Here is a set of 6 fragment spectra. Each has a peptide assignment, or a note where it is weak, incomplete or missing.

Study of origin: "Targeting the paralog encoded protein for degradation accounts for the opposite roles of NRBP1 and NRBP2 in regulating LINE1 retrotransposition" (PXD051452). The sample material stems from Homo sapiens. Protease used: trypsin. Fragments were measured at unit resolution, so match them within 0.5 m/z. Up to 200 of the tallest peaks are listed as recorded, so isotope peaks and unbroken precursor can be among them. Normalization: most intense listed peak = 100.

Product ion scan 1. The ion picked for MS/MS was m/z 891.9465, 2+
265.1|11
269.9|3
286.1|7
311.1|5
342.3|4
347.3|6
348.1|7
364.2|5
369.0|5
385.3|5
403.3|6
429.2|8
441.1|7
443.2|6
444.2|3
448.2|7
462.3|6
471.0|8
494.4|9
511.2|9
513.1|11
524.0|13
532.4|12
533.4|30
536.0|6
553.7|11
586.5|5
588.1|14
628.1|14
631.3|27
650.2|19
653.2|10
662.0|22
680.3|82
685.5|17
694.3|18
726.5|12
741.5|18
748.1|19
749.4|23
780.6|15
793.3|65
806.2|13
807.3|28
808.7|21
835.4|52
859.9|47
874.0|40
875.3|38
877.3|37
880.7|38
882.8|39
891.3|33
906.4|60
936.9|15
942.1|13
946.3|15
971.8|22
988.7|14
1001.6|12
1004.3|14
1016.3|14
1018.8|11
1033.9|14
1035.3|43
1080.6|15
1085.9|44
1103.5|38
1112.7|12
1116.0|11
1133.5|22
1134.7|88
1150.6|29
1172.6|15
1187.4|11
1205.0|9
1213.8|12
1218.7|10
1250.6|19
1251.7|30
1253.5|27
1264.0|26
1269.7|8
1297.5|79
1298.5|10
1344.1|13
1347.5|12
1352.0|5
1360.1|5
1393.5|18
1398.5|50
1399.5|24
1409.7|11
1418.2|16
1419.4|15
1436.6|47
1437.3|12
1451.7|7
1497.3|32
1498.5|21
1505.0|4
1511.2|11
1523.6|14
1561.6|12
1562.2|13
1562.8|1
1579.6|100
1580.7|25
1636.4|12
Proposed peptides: {"VGEVTYVELLM[Oxidation]DAE[Methyl]GK": "fairly confident"}
What each peak is: 347.3 -> y3 | 533.4 -> y5 | 680.3 -> y6 | 793.3 -> y7 | 906.4 -> y8 | 1035.3 -> y9 | 1134.7 -> y10 | 1297.5 -> y11 | 1398.5 -> y12 | 749.4 -> y13^2 | 286.1 -> b3 | 385.3 -> b4 | 748.1 -> b7 | 877.3 -> b8 | 1103.5 -> b10 | 1250.6 -> b11 | 1436.6 -> b13 | 1579.6 -> b14 | 631.3 -> b6-18 | 1347.5 -> b12-18 | 1561.6 -> b14-18 | 882.8 -> precursor-18^2 | 1298.5 -> y11 M+1 | 1399.5 -> y12 M+1 | 1580.7 -> b14 M+1

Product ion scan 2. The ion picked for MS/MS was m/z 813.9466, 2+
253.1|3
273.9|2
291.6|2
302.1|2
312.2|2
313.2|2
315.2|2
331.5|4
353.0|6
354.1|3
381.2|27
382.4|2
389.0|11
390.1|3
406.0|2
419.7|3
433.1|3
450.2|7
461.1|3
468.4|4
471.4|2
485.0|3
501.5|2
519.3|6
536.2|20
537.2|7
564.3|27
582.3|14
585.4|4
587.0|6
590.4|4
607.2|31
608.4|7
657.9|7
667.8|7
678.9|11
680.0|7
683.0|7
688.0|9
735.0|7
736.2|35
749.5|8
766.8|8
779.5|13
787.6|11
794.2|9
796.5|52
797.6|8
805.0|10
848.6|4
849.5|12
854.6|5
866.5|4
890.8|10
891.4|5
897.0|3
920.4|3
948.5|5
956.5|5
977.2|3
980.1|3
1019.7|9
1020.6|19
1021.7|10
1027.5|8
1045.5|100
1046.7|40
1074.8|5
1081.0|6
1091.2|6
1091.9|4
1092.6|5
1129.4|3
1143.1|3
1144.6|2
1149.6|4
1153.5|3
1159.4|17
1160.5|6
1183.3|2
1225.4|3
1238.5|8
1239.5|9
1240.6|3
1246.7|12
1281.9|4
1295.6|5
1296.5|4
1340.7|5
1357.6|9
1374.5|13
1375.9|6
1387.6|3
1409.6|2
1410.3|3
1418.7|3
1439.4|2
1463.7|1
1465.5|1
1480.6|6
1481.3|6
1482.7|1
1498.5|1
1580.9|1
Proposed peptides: {"[Delta:H(2)C(2)]-LLQSNPVLEAFGNAK": "fairly confident"}
What each peak is: 389.0 -> y4 | 536.2 -> y5 | 607.2 -> y6 | 736.2 -> y7 | 849.5 -> y8 | 948.5 -> y9 | 1045.5 -> y10 | 1159.4 -> y11 | 1246.7 -> y12 | 1374.5 -> y13 | 688.0 -> y13^2 | 253.1 -> b2 | 381.2 -> b3 | 468.4 -> b4 | 582.3 -> b5 | 891.4 -> b8 | 1020.6 -> b9 | 1238.5 -> b11 | 1295.6 -> b12 | 1409.6 -> b13 | 1480.6 -> b14 | 1027.5 -> y10-18 | 1357.6 -> y13-17 | 450.2 -> b4-18 | 564.3 -> b5-18 | 353.0 -> a3 | 805.0 -> precursor-18^2 | 390.1 -> y4 M+1 | 537.2 -> y5 M+1 | 608.4 -> y6 M+1 | 1021.7 -> b9 M+1 | 1046.7 -> y10 M+1 | 1160.5 -> y11 M+1 | 1296.5 -> b12 M+1

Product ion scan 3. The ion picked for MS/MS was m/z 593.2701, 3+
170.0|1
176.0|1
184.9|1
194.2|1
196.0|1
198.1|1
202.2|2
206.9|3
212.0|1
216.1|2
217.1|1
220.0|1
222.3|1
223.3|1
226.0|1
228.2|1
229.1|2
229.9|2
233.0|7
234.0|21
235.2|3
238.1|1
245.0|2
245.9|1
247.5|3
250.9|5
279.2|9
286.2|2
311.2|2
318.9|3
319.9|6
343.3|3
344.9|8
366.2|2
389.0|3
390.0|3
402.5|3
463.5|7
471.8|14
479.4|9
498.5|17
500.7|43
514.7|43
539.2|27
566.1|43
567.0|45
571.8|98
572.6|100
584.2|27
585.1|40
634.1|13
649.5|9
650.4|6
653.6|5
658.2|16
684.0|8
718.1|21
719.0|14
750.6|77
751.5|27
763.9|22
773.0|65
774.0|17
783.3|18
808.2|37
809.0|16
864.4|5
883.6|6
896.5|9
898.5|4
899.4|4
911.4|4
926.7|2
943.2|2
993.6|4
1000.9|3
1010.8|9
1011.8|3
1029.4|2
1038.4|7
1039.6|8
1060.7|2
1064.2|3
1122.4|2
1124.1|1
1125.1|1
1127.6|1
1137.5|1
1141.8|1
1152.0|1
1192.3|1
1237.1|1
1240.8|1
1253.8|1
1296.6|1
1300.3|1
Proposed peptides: {"YDGKW[Trp->Kynurenin]EVEEM[Oxidation]KESK": "fairly confident"}
What each peak is: 234.0 -> y2 | 319.9 -> y5^2 | 896.5 -> y7 | 498.5 -> y8^2 | 658.2 -> y10^2 | 750.6 -> y12^2 | 500.7 -> y12^3 | 808.2 -> y13^2 | 539.2 -> y13^3 | 279.2 -> b2 | 783.3 -> b6 | 773.0 -> b12^2 | 864.4 -> b7-18 | 763.9 -> b12-18^2

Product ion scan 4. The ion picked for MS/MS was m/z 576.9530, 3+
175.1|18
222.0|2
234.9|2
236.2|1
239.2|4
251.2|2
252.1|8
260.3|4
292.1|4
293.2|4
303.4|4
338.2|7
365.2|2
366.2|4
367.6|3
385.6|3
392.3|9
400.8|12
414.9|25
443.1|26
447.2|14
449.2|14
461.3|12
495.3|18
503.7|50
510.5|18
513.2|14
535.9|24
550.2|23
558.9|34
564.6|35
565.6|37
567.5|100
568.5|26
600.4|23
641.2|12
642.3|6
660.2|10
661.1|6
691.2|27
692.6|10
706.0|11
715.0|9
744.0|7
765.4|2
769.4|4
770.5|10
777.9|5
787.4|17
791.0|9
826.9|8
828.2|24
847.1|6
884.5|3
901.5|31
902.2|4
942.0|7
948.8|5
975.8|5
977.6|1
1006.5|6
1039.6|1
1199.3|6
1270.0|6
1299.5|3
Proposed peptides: {"RM[Dioxidation]EELHNQEVQKR": "fairly confident"}
What each peak is: 175.1 -> y1 | 787.4 -> y6 | 901.5 -> y7 | 449.2 -> b3 | 691.2 -> b5 | 414.9 -> b6^2 | 535.9 -> b8^2 | 600.4 -> b9^2 | 400.8 -> b9^3 | 884.5 -> y7-17 | 567.5 -> y9-18^2 | 292.1 -> a2 | 550.2 -> a4

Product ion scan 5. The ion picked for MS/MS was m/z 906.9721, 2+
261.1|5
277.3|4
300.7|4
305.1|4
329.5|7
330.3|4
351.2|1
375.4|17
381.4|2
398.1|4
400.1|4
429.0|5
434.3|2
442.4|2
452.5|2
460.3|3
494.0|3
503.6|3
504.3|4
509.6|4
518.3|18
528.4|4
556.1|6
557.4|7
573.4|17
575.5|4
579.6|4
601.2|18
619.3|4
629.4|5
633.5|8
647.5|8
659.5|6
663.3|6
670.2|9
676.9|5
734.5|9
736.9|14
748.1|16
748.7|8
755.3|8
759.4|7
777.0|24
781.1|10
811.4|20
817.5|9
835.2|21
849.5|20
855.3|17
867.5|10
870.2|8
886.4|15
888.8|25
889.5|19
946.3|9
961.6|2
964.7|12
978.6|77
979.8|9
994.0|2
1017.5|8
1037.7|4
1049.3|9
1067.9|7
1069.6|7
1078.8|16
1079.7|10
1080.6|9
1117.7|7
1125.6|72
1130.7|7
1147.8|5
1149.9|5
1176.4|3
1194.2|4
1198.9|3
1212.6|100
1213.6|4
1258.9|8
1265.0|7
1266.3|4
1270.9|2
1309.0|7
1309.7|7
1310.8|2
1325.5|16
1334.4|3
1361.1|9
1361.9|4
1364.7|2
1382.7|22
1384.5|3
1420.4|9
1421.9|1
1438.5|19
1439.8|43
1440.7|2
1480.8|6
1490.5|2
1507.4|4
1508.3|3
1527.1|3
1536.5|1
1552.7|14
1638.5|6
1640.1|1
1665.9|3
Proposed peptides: unknown

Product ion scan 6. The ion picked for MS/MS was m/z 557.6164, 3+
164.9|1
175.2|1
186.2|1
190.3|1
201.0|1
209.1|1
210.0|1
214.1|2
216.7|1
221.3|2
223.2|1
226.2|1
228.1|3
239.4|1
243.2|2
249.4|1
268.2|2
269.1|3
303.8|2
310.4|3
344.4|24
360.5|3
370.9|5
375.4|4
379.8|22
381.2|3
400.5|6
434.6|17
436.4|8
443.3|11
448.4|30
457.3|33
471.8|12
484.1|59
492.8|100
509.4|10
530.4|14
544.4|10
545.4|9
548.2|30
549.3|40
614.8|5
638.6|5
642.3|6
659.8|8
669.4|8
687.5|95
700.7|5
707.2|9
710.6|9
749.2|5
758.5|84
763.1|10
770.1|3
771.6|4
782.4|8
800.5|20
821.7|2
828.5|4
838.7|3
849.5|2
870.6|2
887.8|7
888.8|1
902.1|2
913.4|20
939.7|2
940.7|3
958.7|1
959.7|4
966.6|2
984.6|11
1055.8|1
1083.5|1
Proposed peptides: no reliable match